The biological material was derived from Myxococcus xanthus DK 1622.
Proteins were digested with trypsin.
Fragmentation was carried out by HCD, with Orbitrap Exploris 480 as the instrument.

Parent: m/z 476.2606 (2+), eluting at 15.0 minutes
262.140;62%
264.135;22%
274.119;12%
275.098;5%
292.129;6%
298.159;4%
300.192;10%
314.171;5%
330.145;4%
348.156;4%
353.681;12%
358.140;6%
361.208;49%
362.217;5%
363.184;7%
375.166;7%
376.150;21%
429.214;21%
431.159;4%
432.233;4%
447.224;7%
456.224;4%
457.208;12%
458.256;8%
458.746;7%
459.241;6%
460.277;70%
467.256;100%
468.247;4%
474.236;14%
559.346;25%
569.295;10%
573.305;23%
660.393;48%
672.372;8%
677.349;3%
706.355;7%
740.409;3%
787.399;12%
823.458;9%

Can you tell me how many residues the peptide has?
8 amino acid residues.

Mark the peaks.
| m/z | ion |
|---|---|
| 262.14 | y2 +DK |
| 361.21 | y3 +V |
| 460.28 | y4 +V |
| 559.35 | y5 +V |
| 660.39 | y6 +T |
| 823.46 | y7 +Y |
| 292.13 | b2 +QY |
| 274.12 | b2-H2O |
| 375.17 | b3-H2O |
| 376.15 | b3-NH3 |
| 474.24 | b4-H2O |
| 573.31 | b5-H2O |
| 672.37 | b6-H2O |
| 787.40 | b7-H2O |
| 264.14 | a2 |
| 467.26 | prec-H2O²⁺ |
| 300.19 | int(TVV) |
| 314.17 | int(VVD) |

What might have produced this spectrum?
#1 QYTVVVDK (confidence 99%)

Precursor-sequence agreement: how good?
Since the calculated m/z is 476.2609, the error works out to -0.7 ppm.